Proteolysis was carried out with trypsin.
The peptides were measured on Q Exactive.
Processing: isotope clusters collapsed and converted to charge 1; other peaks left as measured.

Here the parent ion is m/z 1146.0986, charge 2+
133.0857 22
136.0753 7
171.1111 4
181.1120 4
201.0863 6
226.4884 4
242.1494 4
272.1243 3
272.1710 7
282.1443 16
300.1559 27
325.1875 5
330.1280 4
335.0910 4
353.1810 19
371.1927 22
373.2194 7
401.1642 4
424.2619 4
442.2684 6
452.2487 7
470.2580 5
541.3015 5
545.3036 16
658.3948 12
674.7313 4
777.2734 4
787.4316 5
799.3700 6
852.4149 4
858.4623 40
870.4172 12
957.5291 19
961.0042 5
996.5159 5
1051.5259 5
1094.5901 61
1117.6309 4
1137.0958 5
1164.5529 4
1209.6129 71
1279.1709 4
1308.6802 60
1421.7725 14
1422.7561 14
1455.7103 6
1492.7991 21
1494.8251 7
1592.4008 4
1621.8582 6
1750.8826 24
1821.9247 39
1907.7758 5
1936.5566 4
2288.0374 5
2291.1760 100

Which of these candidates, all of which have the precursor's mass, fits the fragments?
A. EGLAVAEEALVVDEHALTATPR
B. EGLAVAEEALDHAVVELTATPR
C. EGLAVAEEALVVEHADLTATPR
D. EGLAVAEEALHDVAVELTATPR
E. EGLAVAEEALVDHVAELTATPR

Option: E; peptide: EGLAVAEEALVDHVAELTATPR. Number of matched b and y ions: 19 for A, 19 for B, 19 for C, 20 for D and 23 for E.

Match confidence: 99%
Peak labels:
171.1111 int. GL
201.0863 int. AE
242.1494 int. GLA
272.1710 y2
282.1443 b3-H2O
300.1559 b3
330.1280 int. AEE
353.1810 b4-H2O
371.1927 b4
373.2194 y3
401.1642 int. AEEA
452.2487 b5-H2O
470.2580 b5
541.3015 b6
545.3036 y5
658.3948 y6
787.4316 y7
799.3700 b8
852.4149 b9-H2O
858.4623 y8
870.4172 b9
957.5291 y9
961.0042 y18 2+
996.5159 y19 2+
1094.5901 y10
1137.0958 precursor-H2O 2+
1209.6129 y11
1308.6802 y12
1421.7725 y13
1492.7991 y14
1621.8582 y15
1750.8826 y16
1821.9247 y17
2291.1760 precursor